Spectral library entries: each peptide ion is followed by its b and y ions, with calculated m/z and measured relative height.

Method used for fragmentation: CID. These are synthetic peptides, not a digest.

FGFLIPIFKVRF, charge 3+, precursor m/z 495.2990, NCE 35
(205.10;1100) "b2",(348.71;300) "y5++"
(352.17;900) "b3",(453.78;2500) "y7++"
(465.25;600) "b4",(510.32;4299) "y8++"
(566.87;6401) "y9++",(640.40;10000) "y10++"
(659.91;100) "b11++",(668.91;6099) "y11++"
(696.42;100) "y5",(906.56;300) "y7"

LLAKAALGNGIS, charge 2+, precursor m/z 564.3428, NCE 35
(219.13;100) "y2",(227.18;500) "b2"
(276.16;200) "y3",(298.21;200) "b3"
(390.20;200) "y4",(426.31;500) "b4"
(447.22;1700) "y5",(451.26;300) "y10++"
(455.28;2800) "b10++",(507.80;400) "y11++"
(511.82;10000) "b11++",(568.38;500) "b6"
(631.34;200) "y7",(681.47;3601) "b7"
(702.38;400) "y8",(738.49;400) "b8"
(830.47;200) "y9",(852.53;700) "b9"
(901.51;1300) "y10",(909.55;3201) "b10"
(1022.64;200) "b11"

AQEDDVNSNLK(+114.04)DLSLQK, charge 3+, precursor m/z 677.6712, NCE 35
(200.10;600) "b2",(275.17;100) "y2"
(329.15;500) "b3",(388.26;300) "y3"
(444.17;200) "b4",(473.27;1100) "y7++"
(475.29;1100) "y4",(529.81;800) "y8++"
(559.20;200) "b5",(586.84;400) "y9++"
(588.37;600) "y5",(630.35;700) "y10++"
(658.27;900) "b6",(664.81;400) "b11++"
(687.37;500) "y11++",(703.40;1100) "y6"
(722.32;400) "b12++",(736.91;1200) "y12++"
(772.31;300) "b7",(778.86;200) "b13++"
(794.42;1200) "y13++",(822.38;200) "b14++"
(851.93;4800) "y14++",(859.34;500) "b8"
(878.92;300) "b15++",(916.46;10000) "y15++"
(942.95;400) "b16++",(945.54;500) "y7"
(973.39;300) "b9",(1058.62;100) "y8"
(1086.47;200) "b10",(1259.70;100) "y10"

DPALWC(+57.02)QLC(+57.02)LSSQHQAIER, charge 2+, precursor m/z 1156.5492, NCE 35
(397.21;100) "b4",(417.25;100) "y3"
(488.28;400) "y4",(583.29;200) "b5"
(616.34;500) "y5",(743.32;200) "b6"
(753.40;1100) "y6",(865.41;400) "y14++"
(871.38;300) "b7",(881.46;400) "y7"
(958.45;1000) "y15++",(968.49;1400) "y8"
(984.46;700) "b8",(1014.99;1100) "y16++"
(1050.51;800) "y17++",(1055.52;1700) "y9"
(1099.04;10000) "y18++",(1144.49;300) "b9"
(1168.61;700) "y10",(1257.58;500) "b10"
(1328.64;1600) "y11",(1344.61;300) "b11"
(1441.72;700) "y12",(1559.70;100) "b13"
(1569.78;500) "y13",(1696.76;300) "b14"
(1729.81;800) "y14",(1824.82;400) "b15"
(1895.85;200) "b16",(1915.89;300) "y15"